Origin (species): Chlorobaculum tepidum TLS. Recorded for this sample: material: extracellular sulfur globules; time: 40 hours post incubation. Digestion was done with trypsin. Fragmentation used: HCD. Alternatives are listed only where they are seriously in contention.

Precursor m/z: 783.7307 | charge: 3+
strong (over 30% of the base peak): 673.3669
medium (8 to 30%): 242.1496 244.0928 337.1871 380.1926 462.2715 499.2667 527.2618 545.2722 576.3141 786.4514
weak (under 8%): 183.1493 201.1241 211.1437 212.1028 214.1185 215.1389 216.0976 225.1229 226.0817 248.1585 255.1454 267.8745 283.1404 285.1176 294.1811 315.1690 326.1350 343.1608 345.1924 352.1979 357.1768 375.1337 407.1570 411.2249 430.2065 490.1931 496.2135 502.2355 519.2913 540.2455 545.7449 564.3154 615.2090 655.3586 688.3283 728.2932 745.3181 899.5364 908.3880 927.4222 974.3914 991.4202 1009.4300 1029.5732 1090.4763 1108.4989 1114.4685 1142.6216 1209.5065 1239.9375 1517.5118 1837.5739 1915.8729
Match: LQMENEYTVVNEIIPGGPAFK
Confidence in the match: 0.99
PTMs: none
Formula: C106H165N25O33S
Calculated monoisotopic mass: 2348.1722 Da
Source protein: Carboxyl-terminal protease (prc, Q8KDJ6)
Position in protein: 233-253
Observed mass: 2348.170 Da
Stretches of unproven order: L1-Q2, M3-E4, N5-E6, N11-E12, P18-A19, F20-K21
Assigned peaks: y(2) at 294.1811, y(4) at 462.2715, y(5) at 519.2913, y(6) at 576.3141, y(7) at 673.3669, y(7)^2+ at 337.1871, y(8) at 786.4514, y(9) at 899.5364, y(11) at 1142.6216, b(2) at 242.1496, b(4) at 502.2355, b(6) at 745.3181, b(7) at 908.3880, b(8) at 1009.4300, b(9) at 1108.4989, b(2)-NH3 at 225.1229, b(6)-NH3 at 728.2932, b(8)-H2O at 991.4202, a(3) at 345.1924, int IP-CO at 183.1493, int TV at 201.1241, int IP at 211.1437, int PGG at 212.1028, int VN at 214.1185, int EN-CO at 216.0976, int EN-H2O at 226.0817, int EN at 244.0928, int GGPA at 283.1404, int VNE at 343.1608, int NEI at 357.1768, int MEN at 375.1337, int PGGPA at 380.1926, int NEY at 407.1570, int PGGPAF at 527.2618